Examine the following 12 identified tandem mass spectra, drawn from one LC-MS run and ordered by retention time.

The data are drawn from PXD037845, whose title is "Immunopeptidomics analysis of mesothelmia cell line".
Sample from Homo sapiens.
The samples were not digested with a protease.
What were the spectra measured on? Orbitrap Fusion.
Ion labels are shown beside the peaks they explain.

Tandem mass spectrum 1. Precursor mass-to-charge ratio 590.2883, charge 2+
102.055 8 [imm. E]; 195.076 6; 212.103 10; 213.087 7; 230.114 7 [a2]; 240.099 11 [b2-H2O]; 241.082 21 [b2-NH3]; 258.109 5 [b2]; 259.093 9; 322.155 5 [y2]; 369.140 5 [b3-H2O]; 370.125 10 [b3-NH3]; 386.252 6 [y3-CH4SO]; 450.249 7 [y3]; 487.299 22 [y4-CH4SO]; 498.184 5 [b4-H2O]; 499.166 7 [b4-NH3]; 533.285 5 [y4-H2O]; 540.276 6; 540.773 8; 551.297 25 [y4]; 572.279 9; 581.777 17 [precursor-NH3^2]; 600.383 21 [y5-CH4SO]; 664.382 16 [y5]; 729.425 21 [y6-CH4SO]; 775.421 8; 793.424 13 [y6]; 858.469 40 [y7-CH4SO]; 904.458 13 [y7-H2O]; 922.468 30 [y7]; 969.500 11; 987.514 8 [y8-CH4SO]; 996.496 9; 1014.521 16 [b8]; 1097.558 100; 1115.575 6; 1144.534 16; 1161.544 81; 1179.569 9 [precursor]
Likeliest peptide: QEEELTKRM[Oxidation] (99%)
PTMs: oxidation on M9
Monoisotopic mass: 1178.5601 Da
Explained intensity: 55%
From protein: UBX domain-containing protein 4 (UBXN4, Q92575)

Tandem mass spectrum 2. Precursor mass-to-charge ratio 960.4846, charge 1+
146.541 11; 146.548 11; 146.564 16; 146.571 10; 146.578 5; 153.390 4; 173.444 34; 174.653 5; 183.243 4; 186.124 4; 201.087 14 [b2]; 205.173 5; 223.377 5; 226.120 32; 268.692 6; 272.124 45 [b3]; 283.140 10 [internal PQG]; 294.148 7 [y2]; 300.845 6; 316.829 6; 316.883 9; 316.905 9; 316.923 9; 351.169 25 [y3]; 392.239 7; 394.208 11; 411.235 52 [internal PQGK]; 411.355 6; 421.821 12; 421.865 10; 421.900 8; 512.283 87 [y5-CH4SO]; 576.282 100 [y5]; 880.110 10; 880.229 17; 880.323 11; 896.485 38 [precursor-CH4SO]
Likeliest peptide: AEALPQGKM[Oxidation] (99%)
PTMs: oxidation on M9
Monoisotopic mass: 959.4746 Da
Explained intensity: 57%
From protein: Zinc finger protein 804A (ZNF804A, Q7Z570)

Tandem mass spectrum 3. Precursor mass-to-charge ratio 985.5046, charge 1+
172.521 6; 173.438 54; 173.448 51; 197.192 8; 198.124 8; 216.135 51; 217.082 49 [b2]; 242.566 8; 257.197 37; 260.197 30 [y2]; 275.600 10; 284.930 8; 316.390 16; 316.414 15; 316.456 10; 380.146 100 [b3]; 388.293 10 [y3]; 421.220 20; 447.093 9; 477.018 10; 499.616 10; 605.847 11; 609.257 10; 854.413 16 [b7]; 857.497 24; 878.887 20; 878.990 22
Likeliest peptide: SEYMSKKI (95%)
PTMs: none
Monoisotopic mass: 984.4950 Da
Explained intensity: 33%
From protein: Alcohol dehydrogenase class-3 (ADH5, P11766)

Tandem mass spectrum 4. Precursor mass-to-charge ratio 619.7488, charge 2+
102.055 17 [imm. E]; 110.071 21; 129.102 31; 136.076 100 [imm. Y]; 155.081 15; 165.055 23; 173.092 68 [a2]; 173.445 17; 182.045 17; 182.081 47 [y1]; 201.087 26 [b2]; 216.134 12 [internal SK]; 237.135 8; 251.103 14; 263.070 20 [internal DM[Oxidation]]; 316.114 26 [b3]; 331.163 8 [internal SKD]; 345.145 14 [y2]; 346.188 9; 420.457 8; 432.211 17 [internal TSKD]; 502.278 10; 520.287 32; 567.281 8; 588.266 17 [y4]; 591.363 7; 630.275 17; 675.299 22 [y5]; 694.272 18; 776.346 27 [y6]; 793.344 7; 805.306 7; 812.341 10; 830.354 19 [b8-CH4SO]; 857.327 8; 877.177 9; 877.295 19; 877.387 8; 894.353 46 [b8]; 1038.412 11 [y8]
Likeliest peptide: AEDM[Oxidation]TSKDYY (99%)
PTMs: oxidation on M4
Monoisotopic mass: 1237.4809 Da
Explained intensity: 61%
From protein: Protein arginine N-methyltransferase 1 (PRMT1, Q99873)

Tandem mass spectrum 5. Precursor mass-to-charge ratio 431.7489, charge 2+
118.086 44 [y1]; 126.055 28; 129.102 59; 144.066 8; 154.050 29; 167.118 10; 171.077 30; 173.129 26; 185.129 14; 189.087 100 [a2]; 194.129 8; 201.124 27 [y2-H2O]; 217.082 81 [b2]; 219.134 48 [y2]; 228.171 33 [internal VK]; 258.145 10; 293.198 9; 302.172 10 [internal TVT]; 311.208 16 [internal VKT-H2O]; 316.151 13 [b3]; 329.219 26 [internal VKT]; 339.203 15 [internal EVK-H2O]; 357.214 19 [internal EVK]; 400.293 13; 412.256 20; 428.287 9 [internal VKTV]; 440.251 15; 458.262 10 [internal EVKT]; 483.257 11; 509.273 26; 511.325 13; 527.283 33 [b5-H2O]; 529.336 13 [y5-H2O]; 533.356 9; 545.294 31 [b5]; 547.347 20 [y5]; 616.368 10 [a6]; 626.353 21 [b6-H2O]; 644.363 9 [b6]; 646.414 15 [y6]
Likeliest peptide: SEVKTVTV (98%)
PTMs: none
Monoisotopic mass: 861.4807 Da
Explained intensity: 64%
From protein: Retinal dehydrogenase 2 (ALDH1A2, O94788)

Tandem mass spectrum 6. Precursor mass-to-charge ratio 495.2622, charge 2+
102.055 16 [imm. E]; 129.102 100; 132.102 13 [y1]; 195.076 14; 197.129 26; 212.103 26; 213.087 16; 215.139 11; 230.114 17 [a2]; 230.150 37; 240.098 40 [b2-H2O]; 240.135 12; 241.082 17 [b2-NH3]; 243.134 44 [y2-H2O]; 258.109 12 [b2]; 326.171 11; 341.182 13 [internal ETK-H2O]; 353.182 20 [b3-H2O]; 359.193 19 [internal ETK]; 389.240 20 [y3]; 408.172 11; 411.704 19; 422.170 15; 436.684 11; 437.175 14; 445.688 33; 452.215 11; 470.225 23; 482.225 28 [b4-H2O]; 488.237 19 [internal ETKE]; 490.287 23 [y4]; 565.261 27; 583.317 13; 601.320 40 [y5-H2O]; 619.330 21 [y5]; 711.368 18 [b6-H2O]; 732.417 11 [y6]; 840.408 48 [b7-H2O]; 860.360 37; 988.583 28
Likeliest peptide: QEIETKEI (99%)
PTMs: none
Monoisotopic mass: 988.5077 Da
Explained intensity: 47%
From protein: Centriole and centriolar satellite protein OFD1 (OFD1, O75665)

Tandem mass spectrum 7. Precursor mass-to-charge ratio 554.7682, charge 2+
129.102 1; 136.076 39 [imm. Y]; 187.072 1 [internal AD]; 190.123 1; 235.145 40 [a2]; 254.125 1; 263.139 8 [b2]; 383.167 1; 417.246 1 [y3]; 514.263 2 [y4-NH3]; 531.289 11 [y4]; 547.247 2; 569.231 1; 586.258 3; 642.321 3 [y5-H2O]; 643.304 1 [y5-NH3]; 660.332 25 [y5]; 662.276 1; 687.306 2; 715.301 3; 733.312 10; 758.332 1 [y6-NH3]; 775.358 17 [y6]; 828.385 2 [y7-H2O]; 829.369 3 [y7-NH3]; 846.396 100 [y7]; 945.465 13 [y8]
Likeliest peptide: YVADENREL (99%)
PTMs: none
Monoisotopic mass: 1107.5197 Da
Explained intensity: 91%
From protein: E3 ubiquitin-protein ligase NEDD4-like (NEDD4L, Q96PU5)

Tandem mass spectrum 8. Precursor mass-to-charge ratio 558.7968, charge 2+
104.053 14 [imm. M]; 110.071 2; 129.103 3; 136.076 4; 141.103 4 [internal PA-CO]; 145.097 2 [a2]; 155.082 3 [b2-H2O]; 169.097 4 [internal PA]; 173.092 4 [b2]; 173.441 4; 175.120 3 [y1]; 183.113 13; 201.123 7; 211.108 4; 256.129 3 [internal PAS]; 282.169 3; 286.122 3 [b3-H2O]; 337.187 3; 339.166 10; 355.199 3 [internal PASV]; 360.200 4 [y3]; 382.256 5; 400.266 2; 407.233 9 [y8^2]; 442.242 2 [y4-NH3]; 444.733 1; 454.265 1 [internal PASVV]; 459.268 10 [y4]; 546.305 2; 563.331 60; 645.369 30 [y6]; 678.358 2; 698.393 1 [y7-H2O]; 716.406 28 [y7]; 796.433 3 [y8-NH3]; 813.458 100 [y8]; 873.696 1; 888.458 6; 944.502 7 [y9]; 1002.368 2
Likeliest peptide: ATMPASVVGQR (99%)
PTMs: none
Monoisotopic mass: 1115.5757 Da
Explained intensity: 64%
From protein: PHD finger protein 21A (PHF21A, Q96BD5)

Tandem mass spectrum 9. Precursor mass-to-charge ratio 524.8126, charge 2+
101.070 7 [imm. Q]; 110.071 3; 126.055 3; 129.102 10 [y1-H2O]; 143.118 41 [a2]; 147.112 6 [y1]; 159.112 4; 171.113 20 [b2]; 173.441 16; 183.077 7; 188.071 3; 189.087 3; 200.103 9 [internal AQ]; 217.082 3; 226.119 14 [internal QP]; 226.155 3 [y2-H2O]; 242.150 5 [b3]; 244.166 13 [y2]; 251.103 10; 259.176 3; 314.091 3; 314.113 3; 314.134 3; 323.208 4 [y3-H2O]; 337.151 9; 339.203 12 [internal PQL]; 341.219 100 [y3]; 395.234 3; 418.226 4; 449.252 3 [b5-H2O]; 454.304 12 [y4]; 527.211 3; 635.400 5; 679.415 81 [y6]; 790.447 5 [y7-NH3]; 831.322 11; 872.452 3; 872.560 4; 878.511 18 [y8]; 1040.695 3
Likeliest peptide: GIAQPQLPPK (99%)
PTMs: none
Monoisotopic mass: 1047.6077 Da
Explained intensity: 77%
From protein: GPI-anchor transamidase component PIGS (PIGS, Q96S52)

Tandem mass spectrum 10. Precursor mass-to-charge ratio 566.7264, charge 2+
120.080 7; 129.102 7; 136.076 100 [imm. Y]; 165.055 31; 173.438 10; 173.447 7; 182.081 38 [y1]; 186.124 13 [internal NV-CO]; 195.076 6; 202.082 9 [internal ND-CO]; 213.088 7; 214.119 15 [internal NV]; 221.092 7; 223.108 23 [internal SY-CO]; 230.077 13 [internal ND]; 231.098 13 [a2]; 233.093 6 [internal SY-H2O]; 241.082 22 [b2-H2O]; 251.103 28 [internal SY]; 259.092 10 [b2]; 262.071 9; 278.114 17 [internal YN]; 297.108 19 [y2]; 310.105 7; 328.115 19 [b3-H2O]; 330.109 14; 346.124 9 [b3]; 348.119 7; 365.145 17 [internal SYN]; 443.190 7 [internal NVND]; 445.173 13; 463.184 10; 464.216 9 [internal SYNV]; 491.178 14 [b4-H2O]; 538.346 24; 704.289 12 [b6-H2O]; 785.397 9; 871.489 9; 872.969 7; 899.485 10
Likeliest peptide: EESYNVNDY (99%)
PTMs: none
Monoisotopic mass: 1131.4356 Da
Explained intensity: 67%
From protein: Rho guanine nucleotide exchange factor 26 (ARHGEF26, Q96DR7)

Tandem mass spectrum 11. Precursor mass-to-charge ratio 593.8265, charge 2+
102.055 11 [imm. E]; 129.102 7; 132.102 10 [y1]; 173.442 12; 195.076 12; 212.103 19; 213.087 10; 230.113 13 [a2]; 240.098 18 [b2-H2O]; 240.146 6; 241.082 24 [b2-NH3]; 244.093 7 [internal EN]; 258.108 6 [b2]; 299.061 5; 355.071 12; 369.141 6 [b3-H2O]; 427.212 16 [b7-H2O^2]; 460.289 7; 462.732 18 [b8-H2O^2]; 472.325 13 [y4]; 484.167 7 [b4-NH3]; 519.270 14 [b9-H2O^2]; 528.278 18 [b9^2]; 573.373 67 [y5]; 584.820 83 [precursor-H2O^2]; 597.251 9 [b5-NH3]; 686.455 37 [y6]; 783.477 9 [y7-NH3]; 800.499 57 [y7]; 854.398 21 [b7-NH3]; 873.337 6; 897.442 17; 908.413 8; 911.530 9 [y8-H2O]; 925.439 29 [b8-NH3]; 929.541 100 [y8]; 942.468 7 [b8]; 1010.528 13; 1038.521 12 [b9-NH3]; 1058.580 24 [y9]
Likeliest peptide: QEENITRALI (99%)
PTMs: none
Monoisotopic mass: 1185.6354 Da
Explained intensity: 83%
From protein: DNA-directed RNA polymerases I, II, and III subunit RPABC1 (POLR2E, P19388)

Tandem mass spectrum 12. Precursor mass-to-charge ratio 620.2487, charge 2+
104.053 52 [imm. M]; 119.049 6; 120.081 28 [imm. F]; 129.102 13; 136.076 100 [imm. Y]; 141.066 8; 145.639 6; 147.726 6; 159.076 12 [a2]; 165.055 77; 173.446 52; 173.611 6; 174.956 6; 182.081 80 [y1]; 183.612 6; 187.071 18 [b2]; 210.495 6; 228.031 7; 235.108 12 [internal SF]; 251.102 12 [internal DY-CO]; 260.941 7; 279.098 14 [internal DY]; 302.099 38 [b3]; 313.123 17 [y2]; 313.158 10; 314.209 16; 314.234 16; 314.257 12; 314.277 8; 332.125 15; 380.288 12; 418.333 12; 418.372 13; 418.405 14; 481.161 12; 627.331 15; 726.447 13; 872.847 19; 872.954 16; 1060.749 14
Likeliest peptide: GEDYDSFLMY (90%)
PTMs: none
Monoisotopic mass: 1238.4802 Da
Explained intensity: 48%
From protein: Integrin beta-4 (ITGB4, P16144)